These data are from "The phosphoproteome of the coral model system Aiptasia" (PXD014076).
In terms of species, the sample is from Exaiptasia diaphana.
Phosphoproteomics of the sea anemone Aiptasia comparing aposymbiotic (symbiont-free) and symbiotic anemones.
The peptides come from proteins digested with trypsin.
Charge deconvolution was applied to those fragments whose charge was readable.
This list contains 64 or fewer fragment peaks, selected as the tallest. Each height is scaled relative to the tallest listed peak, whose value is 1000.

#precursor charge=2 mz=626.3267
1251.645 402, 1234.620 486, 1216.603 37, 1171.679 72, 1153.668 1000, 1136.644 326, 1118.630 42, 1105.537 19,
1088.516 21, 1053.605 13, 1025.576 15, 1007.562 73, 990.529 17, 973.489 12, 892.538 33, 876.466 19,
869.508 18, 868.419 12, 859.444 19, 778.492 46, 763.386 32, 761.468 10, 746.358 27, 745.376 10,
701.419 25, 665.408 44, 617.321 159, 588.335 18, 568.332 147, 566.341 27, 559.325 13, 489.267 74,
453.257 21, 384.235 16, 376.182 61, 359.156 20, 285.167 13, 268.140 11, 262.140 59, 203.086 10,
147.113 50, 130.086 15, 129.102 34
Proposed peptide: QRVS(+79.97)LVLNDK - confident
Elemental formula: C50H91N16O19P
Calculated monoisotopic mass: 1250.6384 Da
Bonds covered: 8 of 9
Protein: Class II aldolase/adducin N-terminal domain-containing protein (A0A913WXE9)
Protein positions: 44-53
Organism: Exaiptasia diaphana
Residues the ladder does not order: Q1-R2
Peak annotations: y1 at 147.113; y2 at 262.140; y3 at 376.182; y4 at 489.267; y5 at 588.335; y6 at 701.419; y7 at 868.419; b2 at 285.167; b3 at 384.235; b6 at 763.386; b7 at 876.466; b9 at 1105.537; y1-H2O at 129.102; y1-NH3 at 130.086; y3-NH3 at 359.156; y8-H3PO4 at 869.508; b2-NH3 at 268.140; b4-H3PO4 at 453.257; b5-H3PO4 at 566.341; b6-H3PO4 at 665.408; b6-H2O at 745.376; b6-NH3 at 746.358; b7-H3PO4 at 778.492; b7-NH3 at 859.444; b8-H3PO4 at 892.538; b8-NH3 at 973.489; b9-H3PO4 at 1007.562; b9-NH3 at 1088.516; prec-H2O(2+) at 617.321; prec at 1251.645